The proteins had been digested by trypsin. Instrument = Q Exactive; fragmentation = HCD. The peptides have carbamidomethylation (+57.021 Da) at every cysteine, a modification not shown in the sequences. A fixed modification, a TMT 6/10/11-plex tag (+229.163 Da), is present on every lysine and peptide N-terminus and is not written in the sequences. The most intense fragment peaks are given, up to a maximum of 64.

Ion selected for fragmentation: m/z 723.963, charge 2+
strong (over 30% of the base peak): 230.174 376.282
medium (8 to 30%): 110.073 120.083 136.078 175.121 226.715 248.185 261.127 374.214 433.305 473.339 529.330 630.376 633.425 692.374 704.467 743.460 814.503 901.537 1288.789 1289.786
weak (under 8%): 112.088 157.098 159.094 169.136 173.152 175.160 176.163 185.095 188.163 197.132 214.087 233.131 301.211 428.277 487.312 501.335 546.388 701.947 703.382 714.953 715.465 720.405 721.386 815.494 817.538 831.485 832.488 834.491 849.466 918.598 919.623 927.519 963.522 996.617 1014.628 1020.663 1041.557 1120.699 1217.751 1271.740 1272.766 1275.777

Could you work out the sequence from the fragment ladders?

The precursor, m/z 723.963 with charge state 2+, has neutral mass 1445.911 Da.

y series, reading in from the C-terminus, initial value water plus a proton (19.018):
y1 376.282: +357.264 = K(+229.16)
y2 433.305: +57.023 = G
y3 546.388: +113.083 = L/I
y4 633.425: +87.037 = S
y5 704.467: +71.042 = A
y6 817.538: +113.071 = L/I
y7 918.598: +101.060 = T
y9 1120.699: +202.101 = a mass that would fit T + T
What remains between the final y ion and the whole peptide (MH+)? 326.22 = P with the terminal +229.16

The b series is read from the N-terminus and starts from a proton (1.007):
b2 428.277: +427.270 = a gap that may be P + T, after taking off the terminal +229.16 (this step gives no order)
b3 529.330: +101.053 = T
b4 630.376: +101.046 = T
b5 743.460: +113.084 = L/I
b6 814.503: +71.043 = A
b7 901.537: +87.034 = S
b8 1014.628: +113.091 = L/I
End of the b ladder to MH+ - H2O: 414.28 = a gap that may be G + K(+229.16) (this step gives no order)

Given the precursor mass, the b ion at 428.277 and the y ion at 1120.699 break bonds that are 101.05 apart: T

This spectrum was matched to PTTTLASLGK, which has a computed mass of 1445.886 Da. The masses do not tell L from I, so that choice is not read from the ladders.

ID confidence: 99%
Matched peaks: 230.17: intact tag | 376.28: y1 | 428.28: b2 | 433.31: y2 | 501.34: a3 | 529.33: b3 | 546.39: y3 | 630.38: b4 | 633.43: y4 | 704.47: y5 | 714.95: parent-H2O++ | 715.47: a5 | 743.46: b5 | 814.50: b6 | 815.49: b6 isotope | 817.54: y6 | 901.54: b7 | 918.60: y7 | 996.62: b8-H2O | 1014.63: b8 | 1120.70: y9